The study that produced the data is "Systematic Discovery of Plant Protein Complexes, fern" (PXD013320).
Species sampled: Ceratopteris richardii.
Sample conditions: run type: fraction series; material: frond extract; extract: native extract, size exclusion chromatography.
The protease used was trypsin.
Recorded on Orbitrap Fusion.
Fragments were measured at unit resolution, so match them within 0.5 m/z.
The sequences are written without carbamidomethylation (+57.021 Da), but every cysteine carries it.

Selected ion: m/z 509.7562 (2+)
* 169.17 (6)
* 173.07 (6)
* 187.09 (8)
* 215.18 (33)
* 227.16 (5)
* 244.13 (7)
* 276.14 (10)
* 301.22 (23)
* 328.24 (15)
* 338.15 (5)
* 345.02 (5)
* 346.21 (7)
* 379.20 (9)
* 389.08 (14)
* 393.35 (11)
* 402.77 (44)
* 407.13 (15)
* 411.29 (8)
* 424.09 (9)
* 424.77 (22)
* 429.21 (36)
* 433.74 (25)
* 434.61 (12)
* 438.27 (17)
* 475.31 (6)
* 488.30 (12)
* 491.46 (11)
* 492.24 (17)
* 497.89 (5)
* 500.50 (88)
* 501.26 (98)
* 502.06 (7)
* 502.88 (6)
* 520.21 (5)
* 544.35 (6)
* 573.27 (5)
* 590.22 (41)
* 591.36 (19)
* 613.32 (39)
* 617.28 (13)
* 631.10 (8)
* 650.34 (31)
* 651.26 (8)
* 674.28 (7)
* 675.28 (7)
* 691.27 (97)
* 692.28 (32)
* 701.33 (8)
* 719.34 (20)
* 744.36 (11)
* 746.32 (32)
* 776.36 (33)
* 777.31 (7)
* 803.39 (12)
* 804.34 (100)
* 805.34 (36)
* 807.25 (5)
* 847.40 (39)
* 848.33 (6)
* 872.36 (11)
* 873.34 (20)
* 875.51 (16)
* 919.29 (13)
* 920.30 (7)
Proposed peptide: VDITDEAQK
Reliability: 99%
Other contenders: none
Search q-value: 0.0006
Species: Ceratopteris richardii
Peaks accounted for: 187.09: a2 | 215.18: b2 | 328.24: b3 | 346.21: y3 | 402.77: y7^2 | 411.29: b4-H2O | 429.21: b4 | 475.31: y4 | 500.50: p-H2O^2 | 544.35: b5 | 573.27: y5-NH3 | 590.22: y5 | 591.36: y5 isotope | 674.28: y6-NH3 | 691.27: y6 | 692.28: y6 isotope | 744.36: b7 | 804.34: y7 | 805.34: y7 isotope | 872.36: b8 | 919.29: y8 | 920.30: y8 isotope